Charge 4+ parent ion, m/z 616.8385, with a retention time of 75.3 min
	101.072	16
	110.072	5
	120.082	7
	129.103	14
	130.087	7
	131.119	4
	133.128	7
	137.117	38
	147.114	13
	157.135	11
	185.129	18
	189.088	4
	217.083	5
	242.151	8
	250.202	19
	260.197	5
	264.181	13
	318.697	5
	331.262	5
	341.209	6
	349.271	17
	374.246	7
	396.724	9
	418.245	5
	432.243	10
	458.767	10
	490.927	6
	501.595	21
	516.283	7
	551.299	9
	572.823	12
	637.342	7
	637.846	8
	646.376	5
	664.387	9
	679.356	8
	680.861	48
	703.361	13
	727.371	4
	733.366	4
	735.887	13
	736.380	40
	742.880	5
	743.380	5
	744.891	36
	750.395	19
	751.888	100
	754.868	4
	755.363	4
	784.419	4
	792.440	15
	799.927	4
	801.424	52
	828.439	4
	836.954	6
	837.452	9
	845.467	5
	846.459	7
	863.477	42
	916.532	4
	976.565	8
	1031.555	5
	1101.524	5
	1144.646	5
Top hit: LAQHTLQALQSELDSLRADNIK (99%)
Modified residues: none; Elemental formula: C105H178N32O36; Error: +6.8 ppm; Bond coverage: 15 of 21; From protein: Protein CASP (CUX1, Q13948); Species: Homo sapiens
Peak assignments: [(101.07, "imm Q"), (110.07, "imm H"), (129.10, "y(1)-H2O"), (130.09, "y(1)-NH3"), (147.11, "y(1)"), (157.14, "a(2)"), (185.13, "b(2)"), (189.09, "internal SE-CO"), (217.08, "internal SE"), (242.15, "internal LQ"), (260.20, "y(2)"), (374.25, "y(3)"), (396.72, "b(7)++"), (432.24, "b(8)++"), (458.77, "y(8)++"), (516.28, "y(9)++"), (551.30, "b(5)"), (572.82, "y(10)++"), (637.34, "y(11)++"), (637.85, "y(11)++ iso1"), (646.38, "b(6)-H2O"), (664.39, "b(6)"), (680.86, "y(12)++"), (735.89, "y(13)-H2O++"), (736.38, "y(13)-NH3++"), (744.89, "y(13)++"), (784.42, "y(21)+++"), (792.44, "b(7)"), (801.42, "y(14)++"), (828.44, "y(15)-NH3++"), (836.95, "y(15)++"), (837.45, "y(15)++ iso1"), (845.47, "b(8)-H2O"), (846.46, "b(8)-NH3"), (863.48, "b(8)"), (916.53, "y(8)"), (976.57, "b(9)"), (1031.56, "y(9)"), (1144.65, "y(10)")]

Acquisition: Sample: Homo sapiens. Sample conditions: extract: whole proteome; method: triplex SILAC (light/medium/heavy), basic reversed-phase fractionation, Q Exactive; silac mix: light DMSO, medium lenalidomide 1 uM, heavy lenalidomide 10 uM; fraction: 21. The digest was prepared with trypsin. Fragmentation mode: HCD.